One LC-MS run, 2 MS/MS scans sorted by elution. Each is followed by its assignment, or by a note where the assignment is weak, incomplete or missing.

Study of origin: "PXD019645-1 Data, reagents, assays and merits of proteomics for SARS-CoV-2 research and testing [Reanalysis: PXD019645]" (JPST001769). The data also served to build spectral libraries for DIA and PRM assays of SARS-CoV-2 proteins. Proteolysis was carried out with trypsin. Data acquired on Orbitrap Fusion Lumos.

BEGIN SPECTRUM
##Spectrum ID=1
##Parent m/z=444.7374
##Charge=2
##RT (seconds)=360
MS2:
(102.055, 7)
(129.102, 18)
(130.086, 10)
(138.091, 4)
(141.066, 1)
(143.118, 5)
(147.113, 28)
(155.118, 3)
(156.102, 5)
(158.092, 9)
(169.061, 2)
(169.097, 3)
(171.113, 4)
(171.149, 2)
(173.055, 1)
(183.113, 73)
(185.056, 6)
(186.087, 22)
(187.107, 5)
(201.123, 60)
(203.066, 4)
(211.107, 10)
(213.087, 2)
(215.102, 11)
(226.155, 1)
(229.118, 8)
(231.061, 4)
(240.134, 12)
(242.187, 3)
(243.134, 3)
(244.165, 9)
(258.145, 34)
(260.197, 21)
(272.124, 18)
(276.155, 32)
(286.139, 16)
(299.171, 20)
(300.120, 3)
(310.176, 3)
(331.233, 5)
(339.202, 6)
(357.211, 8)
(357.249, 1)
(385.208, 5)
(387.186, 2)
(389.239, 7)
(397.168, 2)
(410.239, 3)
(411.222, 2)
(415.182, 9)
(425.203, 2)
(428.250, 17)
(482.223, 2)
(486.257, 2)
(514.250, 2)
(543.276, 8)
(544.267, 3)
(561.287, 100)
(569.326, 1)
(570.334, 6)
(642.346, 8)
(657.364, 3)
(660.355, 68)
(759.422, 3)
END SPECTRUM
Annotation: 147.11 is y(1) +K | 276.16 is y(2) +E | 389.24 is y(3) +L | 561.29 is y(5) +DG | 660.36 is y(6) +V | 759.42 is y(7) +V | 229.12 is b(2) +EV | 129.10 is y(1)-H2O | 130.09 is y(1)-NH3 | 258.15 is y(2)-H2O | 428.25 is y(4)-H2O | 543.28 is y(5)-H2O | 642.35 is y(6)-H2O | 211.11 is b(2)-H2O | 310.18 is b(3)-H2O | 425.20 is b(4)-H2O | 482.22 is b(5)-H2O | 102.06 is a(1) | 201.12 is a(2) | 143.12 is internal GL-CO | 171.11 is internal GL | 173.06 is internal DG | 187.11 is internal VD-CO | 215.10 is internal VD | 243.13 is internal LE | 272.12 is internal VDG | 286.14 is internal DGL | 385.21 is internal VDGL | 415.18 is internal DGLE
Best hit: EVVDGLEK, fairly high
PTMs: none
Share of listed intensity explained: 66%

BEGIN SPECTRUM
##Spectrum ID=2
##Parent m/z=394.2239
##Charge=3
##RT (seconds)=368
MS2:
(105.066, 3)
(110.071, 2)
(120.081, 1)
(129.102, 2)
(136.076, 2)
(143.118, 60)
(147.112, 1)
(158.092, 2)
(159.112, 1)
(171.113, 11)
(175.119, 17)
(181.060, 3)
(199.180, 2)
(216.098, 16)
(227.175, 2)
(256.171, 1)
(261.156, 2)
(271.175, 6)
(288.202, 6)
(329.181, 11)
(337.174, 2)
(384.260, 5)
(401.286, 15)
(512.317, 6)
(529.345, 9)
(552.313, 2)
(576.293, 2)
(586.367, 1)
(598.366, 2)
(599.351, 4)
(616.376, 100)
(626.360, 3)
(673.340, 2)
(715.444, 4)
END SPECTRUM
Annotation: 175.12 is y(1) +R | 227.18 is b(2) +II | 512.32 is b(5) +VAD | 599.35 is b(6) +S | 158.09 is y(1)-NH3 | 199.18 is a(2) | 110.07 is H immonium
Best hit: IIVADSRNHR, very low; alternatively GLEHNLDLLR selected as M+1, very low
Another sequence also explains some of the peaks.